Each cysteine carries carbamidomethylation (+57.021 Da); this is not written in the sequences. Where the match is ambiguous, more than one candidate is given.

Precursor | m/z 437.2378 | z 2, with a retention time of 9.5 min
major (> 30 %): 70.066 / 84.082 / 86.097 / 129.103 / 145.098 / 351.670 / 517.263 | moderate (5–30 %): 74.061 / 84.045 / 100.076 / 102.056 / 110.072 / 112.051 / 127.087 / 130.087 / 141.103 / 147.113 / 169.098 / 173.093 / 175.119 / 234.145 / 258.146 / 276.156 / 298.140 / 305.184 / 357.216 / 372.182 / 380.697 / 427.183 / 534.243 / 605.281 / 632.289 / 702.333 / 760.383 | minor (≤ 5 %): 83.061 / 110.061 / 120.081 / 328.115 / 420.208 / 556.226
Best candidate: IKDPDASK
Estimated probability: 0.99
Mods: none; Formula: C37H64N10O14; Precursor mass error: +0.8 ppm; From protein: Calreticulin (CALR, P27797); Measured neutral mass: 872.461 Da
What each peak is: immonium P = 70.066, immonium K-NH3 = 84.082, immonium L/I = 86.097, y1-H2O = 129.103, y1-NH3 = 130.087, y1 = 147.113, y2 = 234.145, y3 = 305.184, DPD internal = 328.115, b3 = 357.216, y7-NH3(2+) = 372.182, y7(2+) = 380.697, y4 = 420.208, y5 = 517.263, y6 = 632.289, y7 = 760.383

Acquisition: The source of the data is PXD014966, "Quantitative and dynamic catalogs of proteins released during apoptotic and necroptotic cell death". Source species: Homo sapiens. Conditions of this sample: time: 3 h; method: label-free. Proteins were digested with trypsin. For these spectra the fragmentation method was HCD.